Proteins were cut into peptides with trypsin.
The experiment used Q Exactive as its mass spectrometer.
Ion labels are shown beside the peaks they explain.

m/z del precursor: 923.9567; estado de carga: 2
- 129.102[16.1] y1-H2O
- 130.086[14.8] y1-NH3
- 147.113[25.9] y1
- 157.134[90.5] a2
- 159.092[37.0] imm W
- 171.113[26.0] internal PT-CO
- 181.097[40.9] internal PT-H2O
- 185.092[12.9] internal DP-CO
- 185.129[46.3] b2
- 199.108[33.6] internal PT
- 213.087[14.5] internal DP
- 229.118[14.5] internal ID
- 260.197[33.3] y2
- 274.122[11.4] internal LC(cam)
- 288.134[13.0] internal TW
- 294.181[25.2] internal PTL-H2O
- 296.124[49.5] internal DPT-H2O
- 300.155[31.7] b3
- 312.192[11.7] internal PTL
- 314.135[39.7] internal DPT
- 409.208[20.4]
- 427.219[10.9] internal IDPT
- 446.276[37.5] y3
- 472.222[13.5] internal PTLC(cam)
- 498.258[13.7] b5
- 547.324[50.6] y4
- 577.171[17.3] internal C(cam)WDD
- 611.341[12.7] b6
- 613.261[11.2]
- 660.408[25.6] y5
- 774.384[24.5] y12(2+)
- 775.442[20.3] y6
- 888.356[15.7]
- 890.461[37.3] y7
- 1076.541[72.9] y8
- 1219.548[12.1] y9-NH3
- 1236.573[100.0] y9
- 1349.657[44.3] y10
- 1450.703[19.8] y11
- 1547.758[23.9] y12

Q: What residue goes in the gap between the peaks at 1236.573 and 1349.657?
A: The gap is 113.084, which matches leucine or isoleucine (L/I), residue mass 113.084.

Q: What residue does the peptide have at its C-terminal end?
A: Lysine [K].

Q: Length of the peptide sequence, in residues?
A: It contains 15 residues.

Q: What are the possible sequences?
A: AIDPTLC(cam)WDDITWLK
Match probability: 99%

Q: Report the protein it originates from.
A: (S)-2-hydroxy-acid oxidase (hao1, A0A8C4EIC0), residues 215 to 229.

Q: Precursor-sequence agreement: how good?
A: Calc. m/z 923.9558, error +0.9 ppm.